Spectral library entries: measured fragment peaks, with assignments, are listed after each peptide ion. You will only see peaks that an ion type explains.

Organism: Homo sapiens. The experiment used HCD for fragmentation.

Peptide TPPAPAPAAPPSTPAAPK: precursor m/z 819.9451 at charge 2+
(129.10 5727) [y1-H2O]
(130.09 1027) [y1-NH3]
(141.10 2164) [int. PA-CO]
(147.11 1727) [y1]
(169.10 4272) [int. PA]
(171.11 5966) [a2]
(195.11 1572) [int. PP]
(199.11 3274) [b2]
(226.16 1152) [y2-H2O]
(240.13 3733) [int. APA]
(244.17 4648) [y2]
(266.15 3591) [int. PPA]
(278.15 2037) [b3-H2O]
(296.16 3281) [b3]
(337.19 2095) [int. PAPA]
(339.20 940) [a4]
(349.19 1296) [b4-H2O]
(367.20 2553) [b4]
(408.22 1435) [int. PAPAA]
(433.24 1180) [y9++]
(434.24 1665) [int. PPAPA]
(483.29 3186) [y5]
(551.28 984) [int. PPSTPA]
(768.42 1052) [y8]
(769.43 2119) [y17++]
(865.48 9999) [y9]
(936.51 1710) [y10]
(1104.61 2771) [y12]
(1272.70 2001) [y14]
Confidence in the match: 0.99

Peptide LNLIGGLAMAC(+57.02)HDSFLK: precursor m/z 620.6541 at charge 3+
(129.10 575) [y1-H2O]
(130.09 535) [y1-NH3]
(147.11 959) [y1]
(171.11 258) [int. IG]
(200.14 1714) [a2]
(211.11 1412) [b2-NH3]
(228.13 9999) [b2]
(242.15 261) [int. GLA]
(260.20 612) [y2]
(299.17 1345) [int. GGLA]
(313.22 758) [a3]
(341.22 2627) [b3]
(489.23 287) [y8++]
(494.30 696) [y4]
(554.75 577) [y9++]
(590.27 1126) [y10++]
(609.32 602) [y5]
(646.81 413) [y11++]
(675.32 451) [y12++]
(703.83 2531) [y13++]
(746.38 890) [y6]
(760.38 992) [y14++]
(816.91 320) [y15++]
(906.41 1703) [y7]
(977.45 2751) [y8]
(1108.49 2247) [y9]
(1179.53 2140) [y10]
(1406.66 1122) [y13]
Confidence in the match: 0.99

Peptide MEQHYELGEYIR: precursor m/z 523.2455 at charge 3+
(102.06 3049) [imm. E]
(104.05 4228) [imm. M]
(110.07 5214) [imm. H]
(136.08 9999) [imm. Y]
(175.12 3752) [y1]
(233.09 1241) [a2]
(243.13 1388) [int. EL]
(282.14 1032) [y4-NH3++]
(288.20 1712) [y2]
(451.27 2496) [y3]
(590.29 1620) [y9++]
(637.33 5190) [y5]
(645.81 1030) [y10-NH3++]
(710.34 994) [y11-NH3++]
(750.41 2400) [y6]
(818.31 1351) [b6]
(879.47 1963) [y7]
(1042.52 1855) [y8]
Confidence in the match: 0.99